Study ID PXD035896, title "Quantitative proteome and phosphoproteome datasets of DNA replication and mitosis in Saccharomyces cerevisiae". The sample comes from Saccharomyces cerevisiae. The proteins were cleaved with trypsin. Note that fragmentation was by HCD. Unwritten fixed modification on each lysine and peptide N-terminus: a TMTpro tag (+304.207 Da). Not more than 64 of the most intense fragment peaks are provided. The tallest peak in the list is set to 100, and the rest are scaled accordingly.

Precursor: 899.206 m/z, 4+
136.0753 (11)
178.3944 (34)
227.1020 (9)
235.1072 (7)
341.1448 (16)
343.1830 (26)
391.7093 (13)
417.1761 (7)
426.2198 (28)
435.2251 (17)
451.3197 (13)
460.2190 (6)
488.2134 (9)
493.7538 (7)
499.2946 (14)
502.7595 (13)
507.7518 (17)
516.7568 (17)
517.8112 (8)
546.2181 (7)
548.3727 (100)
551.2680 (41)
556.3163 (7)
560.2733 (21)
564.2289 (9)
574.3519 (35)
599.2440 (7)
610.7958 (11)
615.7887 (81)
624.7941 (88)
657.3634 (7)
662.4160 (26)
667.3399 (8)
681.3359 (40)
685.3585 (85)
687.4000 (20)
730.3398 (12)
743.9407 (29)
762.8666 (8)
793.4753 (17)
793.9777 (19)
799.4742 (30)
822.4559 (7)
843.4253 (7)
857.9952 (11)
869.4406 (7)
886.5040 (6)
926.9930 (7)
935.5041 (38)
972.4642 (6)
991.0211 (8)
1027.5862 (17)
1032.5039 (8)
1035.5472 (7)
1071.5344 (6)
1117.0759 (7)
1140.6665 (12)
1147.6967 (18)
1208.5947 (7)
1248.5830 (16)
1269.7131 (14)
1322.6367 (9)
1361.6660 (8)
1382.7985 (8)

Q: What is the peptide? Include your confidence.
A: GHGEPSYSEIYAEPENFLEIEVHNPK
Conf.: very high, 99%

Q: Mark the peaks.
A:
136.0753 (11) imm(Y)
178.3944 (34) unassigned
227.1020 (9) internal EP
235.1072 (7) internal YA
341.1448 (16) internal PEN
343.1830 (26) b(4)++
391.7093 (13) b(5)++
417.1761 (7) unassigned
426.2198 (28) b(6)-H2O++
435.2251 (17) b(6)++
451.3197 (13) y(1)
460.2190 (6) unassigned
488.2134 (9) internal PENF
493.7538 (7) unassigned
499.2946 (14) b(2)
502.7595 (13) unassigned
507.7518 (17) b(7)-H2O++
516.7568 (17) b(7)++
517.8112 (8) unassigned
546.2181 (7) unassigned
548.3727 (100) y(2)
551.2680 (41) b(8)-H2O++
556.3163 (7) b(3)
560.2733 (21) b(8)++
564.2289 (9) internal PSYSE
574.3519 (35) unassigned
599.2440 (7) unassigned
610.7958 (11) unassigned
615.7887 (81) b(9)-H2O++
624.7941 (88) b(9)++
657.3634 (7) a(4)
662.4160 (26) y(3)
667.3399 (8) unassigned
681.3359 (40) b(10)++
685.3585 (85) b(4)
687.4000 (20) unassigned
730.3398 (12) internal PENFLE
743.9407 (29) unassigned
762.8666 (8) b(11)++
793.4753 (17) unassigned
793.9777 (19) unassigned
799.4742 (30) y(4)
822.4559 (7) y(11)++
843.4253 (7) unassigned
857.9952 (11) unassigned
869.4406 (7) b(6)
886.5040 (6) unassigned
926.9930 (7) y(13)-NH3++
935.5041 (38) y(13)++
972.4642 (6) unassigned
991.0211 (8) y(14)-H2O++
1027.5862 (17) y(6)
1032.5039 (8) b(7)
1035.5472 (7) y(15)++
1071.5344 (6) unassigned
1117.0759 (7) y(16)++
1140.6665 (12) y(7)
1147.6967 (18) unassigned
1208.5947 (7) unassigned
1248.5830 (16) b(9)
1269.7131 (14) y(8)
1322.6367 (9) unassigned
1361.6660 (8) b(10)
1382.7985 (8) y(9)

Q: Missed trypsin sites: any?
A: None present.

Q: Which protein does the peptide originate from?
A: Sorting nexin-3 (SNX3, Q08826), residues 19 to 44.